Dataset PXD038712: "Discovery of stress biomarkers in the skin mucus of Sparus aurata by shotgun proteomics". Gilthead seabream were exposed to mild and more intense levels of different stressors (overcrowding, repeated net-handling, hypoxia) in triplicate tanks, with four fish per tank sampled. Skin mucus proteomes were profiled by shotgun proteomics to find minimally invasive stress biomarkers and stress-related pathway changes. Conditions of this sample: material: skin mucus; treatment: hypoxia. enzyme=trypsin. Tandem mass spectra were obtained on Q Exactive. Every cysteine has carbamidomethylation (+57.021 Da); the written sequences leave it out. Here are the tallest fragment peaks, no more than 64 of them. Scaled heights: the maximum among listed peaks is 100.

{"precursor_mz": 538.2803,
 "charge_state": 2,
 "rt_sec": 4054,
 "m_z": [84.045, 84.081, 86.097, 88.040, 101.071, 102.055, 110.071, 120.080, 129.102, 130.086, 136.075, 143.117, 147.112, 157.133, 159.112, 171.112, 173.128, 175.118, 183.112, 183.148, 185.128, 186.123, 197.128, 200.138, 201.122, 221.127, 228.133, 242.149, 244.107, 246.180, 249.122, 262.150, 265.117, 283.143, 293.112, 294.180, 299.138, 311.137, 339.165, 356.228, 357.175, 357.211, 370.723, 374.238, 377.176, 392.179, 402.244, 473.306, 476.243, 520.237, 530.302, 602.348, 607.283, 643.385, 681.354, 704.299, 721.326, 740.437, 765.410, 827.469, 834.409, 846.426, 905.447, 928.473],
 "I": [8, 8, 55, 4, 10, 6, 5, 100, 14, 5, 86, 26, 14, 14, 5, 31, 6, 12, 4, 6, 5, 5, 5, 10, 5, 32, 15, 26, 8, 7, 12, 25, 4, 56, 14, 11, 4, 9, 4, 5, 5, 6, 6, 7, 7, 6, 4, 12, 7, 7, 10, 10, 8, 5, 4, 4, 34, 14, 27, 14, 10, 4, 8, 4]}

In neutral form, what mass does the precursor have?
1074.546 Da = 2 × (m/z − 1.00728).

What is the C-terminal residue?
Arginine (R)

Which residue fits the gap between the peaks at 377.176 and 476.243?
Gap of 99.067 observed, consistent with residue mass 99.068 for valine (V).

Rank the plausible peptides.
#1 GLAINMVDSR (confidence 0.99)

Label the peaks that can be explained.
175.118 is y1; 262.150 is y2; 377.176 is y3; 476.243 is y4; 607.283 is y5; 721.326 is y6; 834.409 is y7; 905.447 is y8; 171.112 is b2; 242.149 is b3; 704.299 is y6-17; 143.117 is a2; 86.097 is Imm-L/I; 88.040 is Imm-D

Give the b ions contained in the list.
b2 and b3.